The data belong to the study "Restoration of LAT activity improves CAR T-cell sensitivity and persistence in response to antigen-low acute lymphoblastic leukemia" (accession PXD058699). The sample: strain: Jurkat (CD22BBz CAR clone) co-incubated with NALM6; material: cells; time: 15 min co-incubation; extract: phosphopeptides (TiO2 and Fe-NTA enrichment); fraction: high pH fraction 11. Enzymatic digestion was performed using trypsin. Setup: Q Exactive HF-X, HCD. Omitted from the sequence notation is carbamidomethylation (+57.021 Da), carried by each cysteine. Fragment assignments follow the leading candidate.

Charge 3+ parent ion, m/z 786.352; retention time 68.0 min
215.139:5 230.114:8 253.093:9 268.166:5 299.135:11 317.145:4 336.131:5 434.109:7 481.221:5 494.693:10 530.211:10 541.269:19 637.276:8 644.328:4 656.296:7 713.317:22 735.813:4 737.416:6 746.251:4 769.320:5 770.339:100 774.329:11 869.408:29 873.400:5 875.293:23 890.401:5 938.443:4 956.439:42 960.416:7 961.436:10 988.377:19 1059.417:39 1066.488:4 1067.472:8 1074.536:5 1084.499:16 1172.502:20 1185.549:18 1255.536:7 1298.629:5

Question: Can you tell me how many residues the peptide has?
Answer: 22 residues.

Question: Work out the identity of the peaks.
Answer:
| m/z | ion |
|---|---|
| 215.14 | internal LT |
| 230.11 | internal TQ |
| 253.09 | b2 |
| 299.14 | internal TQS-H2O |
| 317.15 | internal TQS |
| 336.13 | b3-H3PO4 |
| 434.11 | b3 |
| 481.22 | b9-H3PO4++ |
| 494.69 | b8++ |
| 530.21 | b9++ |
| 541.27 | y5 |
| 637.28 | b11++ |
| 656.30 | y6 |
| 713.32 | y7 |
| 735.81 | b13-H2O++ |
| 746.25 | b6 |
| 770.34 | y8 |
| 869.41 | y9 |
| 875.29 | b7 |
| 890.40 | b8-H3PO4 |
| 956.44 | y10 |
| 961.44 | b9-H3PO4 |
| 988.38 | b8 |
| 1059.42 | b9 |
| 1066.49 | y11-H2O |
| 1067.47 | y11-NH3 |
| 1084.50 | y11 |
| 1172.50 | b10 |
| 1185.55 | y12 |
| 1255.54 | b11-H2O |
| 1298.63 | y13 |

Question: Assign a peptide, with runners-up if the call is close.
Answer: {"DHT(ph)PSQELALTQSVGGDSSADR(+6)": 0.95}

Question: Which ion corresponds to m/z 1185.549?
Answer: The ion at m/z 1185.549 is y12, corresponding to the last 12 residues (TQSVGGDSSADR), charge 1+.

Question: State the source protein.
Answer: N(6)-adenosine-methyltransferase catalytic subunit METTL3 (METTL3, Q86U44), residues 346 to 367.

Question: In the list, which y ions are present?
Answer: y5, y6, y7, y8, y9, y10, y11, y12 and y13.

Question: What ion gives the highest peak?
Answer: m/z 770.339 is assigned as y8, that is, the last 8 residues (GGDSSADR), charge 1+.